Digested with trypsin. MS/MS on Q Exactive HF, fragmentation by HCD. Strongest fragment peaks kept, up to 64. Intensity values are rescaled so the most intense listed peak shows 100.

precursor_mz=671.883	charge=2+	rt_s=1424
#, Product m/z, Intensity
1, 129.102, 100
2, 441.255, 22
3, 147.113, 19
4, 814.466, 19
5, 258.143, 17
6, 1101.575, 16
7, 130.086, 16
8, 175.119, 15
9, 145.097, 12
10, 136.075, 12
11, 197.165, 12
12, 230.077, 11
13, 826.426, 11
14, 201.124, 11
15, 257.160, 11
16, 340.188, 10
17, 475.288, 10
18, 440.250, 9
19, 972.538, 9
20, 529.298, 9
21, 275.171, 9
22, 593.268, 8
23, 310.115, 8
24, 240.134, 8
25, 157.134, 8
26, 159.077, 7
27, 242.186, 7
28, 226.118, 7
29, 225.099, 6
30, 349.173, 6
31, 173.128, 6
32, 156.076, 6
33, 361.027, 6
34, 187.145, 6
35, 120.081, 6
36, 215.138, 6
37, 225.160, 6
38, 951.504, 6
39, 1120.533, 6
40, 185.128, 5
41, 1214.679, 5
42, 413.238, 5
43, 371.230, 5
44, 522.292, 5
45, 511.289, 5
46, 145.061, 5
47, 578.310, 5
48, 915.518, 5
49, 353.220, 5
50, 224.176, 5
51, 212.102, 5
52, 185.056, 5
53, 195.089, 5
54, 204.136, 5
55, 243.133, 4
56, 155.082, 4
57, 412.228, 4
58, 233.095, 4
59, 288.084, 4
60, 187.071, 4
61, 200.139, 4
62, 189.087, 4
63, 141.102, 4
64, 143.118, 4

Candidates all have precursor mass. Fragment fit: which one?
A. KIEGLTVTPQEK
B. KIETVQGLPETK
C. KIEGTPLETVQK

C = KIEGTPLETVQK.

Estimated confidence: 0.99
Ions assigned: y1-H2O at 129.102, y1-NH3 at 130.086, y1 at 147.113, b2-H2O at 224.176, b2-NH3 at 225.160, b2 at 242.186, y2-H2O at 257.160, y2-NH3 at 258.143, y2 at 275.171, internal-PLE at 340.188, b3-H2O at 353.220, b3 at 371.230, y4 at 475.288, b5-H2O at 511.289, b5 at 529.298, y7 at 814.466, y8 at 915.518, b9-H2O at 951.504, y9 at 972.538, y10 at 1101.575, y11 at 1214.679